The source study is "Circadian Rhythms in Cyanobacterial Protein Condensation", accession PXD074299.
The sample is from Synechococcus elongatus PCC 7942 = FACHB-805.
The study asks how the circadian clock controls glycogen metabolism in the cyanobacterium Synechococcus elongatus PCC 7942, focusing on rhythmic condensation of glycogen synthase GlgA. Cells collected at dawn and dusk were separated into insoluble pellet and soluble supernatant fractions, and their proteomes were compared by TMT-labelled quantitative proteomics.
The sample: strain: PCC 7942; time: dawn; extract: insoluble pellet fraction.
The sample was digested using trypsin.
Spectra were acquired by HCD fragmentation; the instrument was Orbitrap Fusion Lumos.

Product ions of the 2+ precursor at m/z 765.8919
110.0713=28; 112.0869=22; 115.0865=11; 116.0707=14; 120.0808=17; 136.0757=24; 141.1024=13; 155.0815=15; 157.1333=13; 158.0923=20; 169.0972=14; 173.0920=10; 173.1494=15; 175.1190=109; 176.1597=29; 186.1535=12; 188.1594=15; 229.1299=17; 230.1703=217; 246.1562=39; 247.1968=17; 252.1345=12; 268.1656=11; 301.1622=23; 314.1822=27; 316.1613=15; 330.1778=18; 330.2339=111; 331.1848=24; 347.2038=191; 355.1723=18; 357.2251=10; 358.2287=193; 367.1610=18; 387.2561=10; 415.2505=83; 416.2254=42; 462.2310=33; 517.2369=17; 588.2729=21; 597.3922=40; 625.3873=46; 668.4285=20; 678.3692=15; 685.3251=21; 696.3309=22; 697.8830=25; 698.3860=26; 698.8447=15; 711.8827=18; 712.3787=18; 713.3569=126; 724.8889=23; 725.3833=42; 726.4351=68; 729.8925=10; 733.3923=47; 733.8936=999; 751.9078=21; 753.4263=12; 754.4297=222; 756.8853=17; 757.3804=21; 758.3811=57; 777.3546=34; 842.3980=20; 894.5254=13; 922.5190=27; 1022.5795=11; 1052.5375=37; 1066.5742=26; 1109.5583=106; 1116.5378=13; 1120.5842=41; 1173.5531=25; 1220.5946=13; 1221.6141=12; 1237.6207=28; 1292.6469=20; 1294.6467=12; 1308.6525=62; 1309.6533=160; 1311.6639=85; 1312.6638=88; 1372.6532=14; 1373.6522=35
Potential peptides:
- [TMT6plex]-QGPLEPAM[Oxidation]DTAR	99%
PTMs: a TMT 6/10/11-plex tag on the N-terminus and oxidation on M8
Formula: C61[13C]4H108N17[15N]O22S
Theoretical neutral mass: 1529.7711 Da
Mass error: -1.2 ppm
Matched intensity: 67%
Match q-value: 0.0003
Precursor neutral mass: 1529.769 Da
Order not fixed by the main ion series: P3-L4, P6-A7
Assigned peaks: 112.0869 R-17 immonium, 158.0923 y1-17, 175.1190 y1, 229.1299 y2-17, 230.1703 cleaved tag, 246.1562 y2, 268.1656 internal-GPL, 330.1778 y3-17, 330.2339 a1, 347.2038 y3, 358.2287 b1, 387.2561 a2, 415.2505 b2, 462.2310 y4, 597.3922 a4, 625.3873 b4, 713.3569 y7-64, 726.4351 a5, 733.8936 precursor-64^2+, 754.4297 b5, 756.8853 precursor-18^2+, 757.3804 precursor-17^2+, 777.3546 y7, 842.3980 y8-64, 894.5254 a7, 922.5190 b7, 1052.5375 b8-17, 1109.5583 y11-64, 1116.5378 y10, 1120.5842 b9-64, 1173.5531 y11